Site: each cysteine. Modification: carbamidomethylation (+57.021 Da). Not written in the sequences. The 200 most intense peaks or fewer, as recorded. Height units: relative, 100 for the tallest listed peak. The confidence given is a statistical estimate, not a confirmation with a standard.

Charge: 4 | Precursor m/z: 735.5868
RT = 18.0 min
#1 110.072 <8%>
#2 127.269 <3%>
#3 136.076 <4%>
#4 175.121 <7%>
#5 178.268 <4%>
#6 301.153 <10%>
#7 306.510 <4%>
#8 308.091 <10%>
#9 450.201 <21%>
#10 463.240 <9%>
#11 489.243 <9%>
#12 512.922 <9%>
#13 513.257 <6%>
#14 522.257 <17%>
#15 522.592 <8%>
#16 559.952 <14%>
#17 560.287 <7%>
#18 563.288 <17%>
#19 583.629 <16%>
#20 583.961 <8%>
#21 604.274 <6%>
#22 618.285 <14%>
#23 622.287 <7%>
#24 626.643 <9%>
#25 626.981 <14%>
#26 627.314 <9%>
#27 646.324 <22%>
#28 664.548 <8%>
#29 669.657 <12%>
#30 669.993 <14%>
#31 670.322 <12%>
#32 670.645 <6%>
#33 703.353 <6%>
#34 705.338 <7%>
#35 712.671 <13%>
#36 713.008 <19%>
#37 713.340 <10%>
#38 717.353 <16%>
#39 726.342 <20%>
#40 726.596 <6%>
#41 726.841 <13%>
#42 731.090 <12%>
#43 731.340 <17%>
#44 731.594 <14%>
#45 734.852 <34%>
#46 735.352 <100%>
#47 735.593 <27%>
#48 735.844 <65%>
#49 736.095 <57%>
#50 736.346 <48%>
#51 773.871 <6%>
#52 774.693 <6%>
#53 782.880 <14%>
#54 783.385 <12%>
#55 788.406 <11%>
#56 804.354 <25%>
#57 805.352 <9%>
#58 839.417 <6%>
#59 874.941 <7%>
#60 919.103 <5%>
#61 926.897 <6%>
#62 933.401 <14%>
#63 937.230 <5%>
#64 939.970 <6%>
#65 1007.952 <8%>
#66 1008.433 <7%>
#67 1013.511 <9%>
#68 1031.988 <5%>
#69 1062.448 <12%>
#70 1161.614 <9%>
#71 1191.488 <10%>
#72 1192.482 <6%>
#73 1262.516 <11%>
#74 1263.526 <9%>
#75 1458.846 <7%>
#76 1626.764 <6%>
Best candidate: NRPGLSYHYTHTHLAEEEGEENAER (prob. 90%)
Elemental formula: C124H183N39O45 | Monoisotopic mass: 2938.3230 Da | Precursor mass error: -1.7 ppm | Protein: Zinc finger protein neuro-d4 (DPF1, Q92782) | Location: 206-230 | Species: Homo sapiens
Ions assigned:
  175.121 y1+
  489.243 y4+
  618.285 y5+
  804.354 y7+
  933.401 y8+
  1062.448 y9+
  1191.488 y10+
  1262.516 y11+
  1007.952 y17++
  788.406 b7+
  463.240 b8++
  782.880 b13++
  522.257 b13+++
  839.417 b14++
  559.952 b14+++
  874.941 b15++
  583.629 b15+++
  626.643 b16+++
  669.657 b17+++
  712.671 b18+++
  774.693 b20+++
  705.338 b12-H2O++
  773.871 b13-H2O++
  731.090 precursor-H2O++++
  731.340 precursor-NH3++++
  735.593 precursor++++
  110.072 imm(H)
  136.076 imm(Y)
  522.592 b13+++ M+1
  560.287 b14+++ M+1
  583.961 b15+++ M+1
  626.981 b16+++ M+1
  627.314 b16+++ M+2
  669.993 b17+++ M+1
  670.322 b17+++ M+2
  713.008 b18+++ M+1
  713.340 b18+++ M+2
  731.594 precursor-NH3++++ M+1
  735.844 precursor++++ M+1
  736.095 precursor++++ M+2
  736.346 precursor++++ M+3
  783.385 b13++ M+1
  805.352 y7+ M+1
  1192.482 y10+ M+1
  1263.526 y11+ M+1

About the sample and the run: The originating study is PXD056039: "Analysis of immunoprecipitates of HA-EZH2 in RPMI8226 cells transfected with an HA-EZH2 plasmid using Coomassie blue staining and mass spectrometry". The sample material stems from Homo sapiens. The study seeks proteins that interact with EZH2 in the multiple myeloma cell line RPMI8226. Cells transfected with HA-tagged EZH2 were immunoprecipitated with an anti-HA antibody, the precipitate separated by SDS-PAGE, and stained bands analysed by LC-MS/MS; the two runs appear to be search results for bands containing EZH2 and AP2alpha. Experimental condition: strain: RPMI8226; material: myeloma cell line immunoprecipitate; genotype: transfected with HA-EZH2 plasmid; treatment: anti-HA immunoprecipitation (bait HA-EZH2); extract: anti-HA immunoprecipitate, SDS-PAGE gel band, trypsin digest. Proteins were digested with trypsin. Data were collected with HCD fragmentation on LTQ Orbitrap.